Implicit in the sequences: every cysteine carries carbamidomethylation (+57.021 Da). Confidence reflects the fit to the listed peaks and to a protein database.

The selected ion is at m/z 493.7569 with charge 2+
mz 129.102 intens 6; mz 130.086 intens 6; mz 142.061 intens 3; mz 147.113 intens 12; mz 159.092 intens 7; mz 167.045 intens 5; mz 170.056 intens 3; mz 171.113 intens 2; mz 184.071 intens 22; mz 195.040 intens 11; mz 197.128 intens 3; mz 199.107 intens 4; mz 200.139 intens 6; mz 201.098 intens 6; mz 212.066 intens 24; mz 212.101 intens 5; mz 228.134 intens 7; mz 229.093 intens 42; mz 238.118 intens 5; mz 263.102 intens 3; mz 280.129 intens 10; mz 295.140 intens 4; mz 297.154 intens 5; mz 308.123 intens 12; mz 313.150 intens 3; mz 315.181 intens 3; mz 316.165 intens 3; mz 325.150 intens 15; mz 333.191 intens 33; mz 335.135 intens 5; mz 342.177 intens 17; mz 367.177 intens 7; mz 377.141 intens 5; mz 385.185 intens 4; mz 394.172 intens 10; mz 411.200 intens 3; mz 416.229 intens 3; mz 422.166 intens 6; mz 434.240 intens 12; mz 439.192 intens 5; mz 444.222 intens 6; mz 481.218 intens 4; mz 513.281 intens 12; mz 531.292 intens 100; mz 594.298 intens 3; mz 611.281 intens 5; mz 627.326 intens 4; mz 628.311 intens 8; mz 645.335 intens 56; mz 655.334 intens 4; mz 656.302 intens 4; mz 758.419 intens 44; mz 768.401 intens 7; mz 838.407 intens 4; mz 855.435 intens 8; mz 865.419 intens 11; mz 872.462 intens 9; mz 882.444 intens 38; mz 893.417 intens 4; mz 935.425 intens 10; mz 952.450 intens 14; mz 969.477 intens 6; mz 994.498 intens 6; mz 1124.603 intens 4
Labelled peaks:
147.11 y1 +K
333.19 y2 +W
434.24 y3 +T
531.29 y4 +P
645.34 y5 +N
758.42 y6 +L
872.46 y7 +N
229.09 b2 +NN
342.18 b3 +L
129.10 y1-18
130.09 y1-17
315.18 y2-18
316.17 y2-17
416.23 y3-18
513.28 y4-18
627.33 y5-18
628.31 y5-17
855.44 y7-17
212.07 b2-17
325.15 b3-17
439.19 b4-17
201.10 a2
171.11 PT-28 internal
199.11 PT internal
200.14 NL-28 internal
212.10 NP internal
228.13 NL internal
295.14 NPT-18 internal
313.15 NPT internal
367.18 PTW-18 internal
385.19 PTW internal
159.09 imm W
Hits:
1. NNLNPTWK | near certain, 99%
Modifications: none
Elemental formula: C44H67N13O13
Precursor mass error: +1.1 ppm
Backbone bonds with an ion: 7 of 7
Stretches of unproven order: none

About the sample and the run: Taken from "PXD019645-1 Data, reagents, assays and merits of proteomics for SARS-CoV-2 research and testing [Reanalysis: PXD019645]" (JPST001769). Enzymatic digestion was performed using trypsin. The instrument was Orbitrap Fusion Lumos.